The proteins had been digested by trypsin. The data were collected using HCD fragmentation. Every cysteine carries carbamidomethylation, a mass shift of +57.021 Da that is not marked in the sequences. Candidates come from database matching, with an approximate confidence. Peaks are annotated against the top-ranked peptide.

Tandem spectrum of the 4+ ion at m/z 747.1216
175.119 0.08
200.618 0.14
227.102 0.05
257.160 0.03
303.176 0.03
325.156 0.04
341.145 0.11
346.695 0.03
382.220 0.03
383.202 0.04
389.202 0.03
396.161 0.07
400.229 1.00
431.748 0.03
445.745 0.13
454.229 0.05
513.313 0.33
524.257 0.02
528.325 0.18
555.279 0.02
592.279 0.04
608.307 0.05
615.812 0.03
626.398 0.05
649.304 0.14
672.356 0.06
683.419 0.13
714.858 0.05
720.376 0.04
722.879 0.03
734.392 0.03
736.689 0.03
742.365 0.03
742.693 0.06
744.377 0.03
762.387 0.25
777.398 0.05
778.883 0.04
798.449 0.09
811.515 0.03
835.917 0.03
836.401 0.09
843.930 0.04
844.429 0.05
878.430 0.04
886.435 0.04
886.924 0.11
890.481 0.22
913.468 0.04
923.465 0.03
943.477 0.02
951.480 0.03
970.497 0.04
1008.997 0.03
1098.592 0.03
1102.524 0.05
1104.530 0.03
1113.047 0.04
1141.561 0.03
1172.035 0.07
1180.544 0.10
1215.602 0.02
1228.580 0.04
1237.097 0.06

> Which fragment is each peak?
175.119 y1
303.176 y2
400.229 y3
200.618 y3(2+)
513.313 y4
257.160 y4(2+)
626.398 y5
683.419 y6
798.449 y7
913.468 y8
970.497 y9
1141.561 y11
878.430 y18(2+)
524.257 b5
720.376 b7
777.398 b8
389.202 b8(2+)
890.481 b9
445.745 b9(2+)
615.812 b12(2+)
672.356 b13(2+)
722.879 b14(2+)
843.930 b17(2+)
951.480 b20(2+)
1180.544 b25(2+)
1237.097 b26(2+)
382.220 y3-H2O
383.202 y3-NH3
1172.035 b25-NH3(2+)
1228.580 b26-NH3(2+)
227.102 internal-PE
341.145 internal-PEN
396.161 internal-HGSN
454.229 internal-LPEN
555.279 internal-PENLT
844.429 b17(2+) isotope

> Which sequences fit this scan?
KHGSNPVGLPENLTNGASAGNGDDGLIPQR - almost certain

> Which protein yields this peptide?
POTE ankyrin domain family member B2 (POTEB2, H3BUK9), residues 384 to 413; number of other genes with the same peptide: 4.

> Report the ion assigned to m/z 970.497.
The ion at m/z 970.497 is y9, corresponding to the last 9 residues (GDDGLIPQR), charge 1+.

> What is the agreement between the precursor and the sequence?
m/z (calc) = 747.1248; error = -4.3 ppm.